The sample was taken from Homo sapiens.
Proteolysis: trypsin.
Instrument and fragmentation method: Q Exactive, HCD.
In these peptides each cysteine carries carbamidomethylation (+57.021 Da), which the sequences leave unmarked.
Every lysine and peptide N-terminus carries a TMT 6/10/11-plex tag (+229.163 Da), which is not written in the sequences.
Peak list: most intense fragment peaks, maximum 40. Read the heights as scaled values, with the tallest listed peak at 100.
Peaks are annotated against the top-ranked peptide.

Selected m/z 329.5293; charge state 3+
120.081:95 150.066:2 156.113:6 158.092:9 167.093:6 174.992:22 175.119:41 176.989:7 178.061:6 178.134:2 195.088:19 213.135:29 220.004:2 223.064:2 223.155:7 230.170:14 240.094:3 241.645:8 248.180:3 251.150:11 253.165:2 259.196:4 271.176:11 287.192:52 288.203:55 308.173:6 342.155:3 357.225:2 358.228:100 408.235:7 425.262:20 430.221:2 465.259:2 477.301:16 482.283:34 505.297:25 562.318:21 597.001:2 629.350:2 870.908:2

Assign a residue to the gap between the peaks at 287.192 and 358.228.
The gap comes to 71.036. The residue that fits is alanine (A), residue mass 71.037.

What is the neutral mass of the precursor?
That works out to 985.566 Da: (m/z − 1.00728) × 3.

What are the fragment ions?
120.08: immonium F, 158.09: y_1-NH3, 167.09: internal-GH-CO, 175.12: y_1, 195.09: internal-GH, 213.14: y_3²⁺, 223.16: internal-HL-CO, 230.17: cleaved tag, 241.65: y_4²⁺, 251.15: internal-HL, 259.20: a_1, 271.18: y_2-NH3, 287.19: b_1, 288.20: y_2, 308.17: internal-GHL, 342.16: internal-FGH, 358.23: b_2, 408.24: y_3-NH3, 425.26: y_3, 465.26: y_4-NH3, 477.30: a_3, 482.28: y_4, 505.30: b_3, 562.32: b_4, 629.35: y_5

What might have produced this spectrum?
GAFGHLR [99%]

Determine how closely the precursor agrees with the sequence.
Theory gives m/z 329.5293; the error is then 0.0 ppm.

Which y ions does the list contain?
y1, y2, y3, y4 and y5.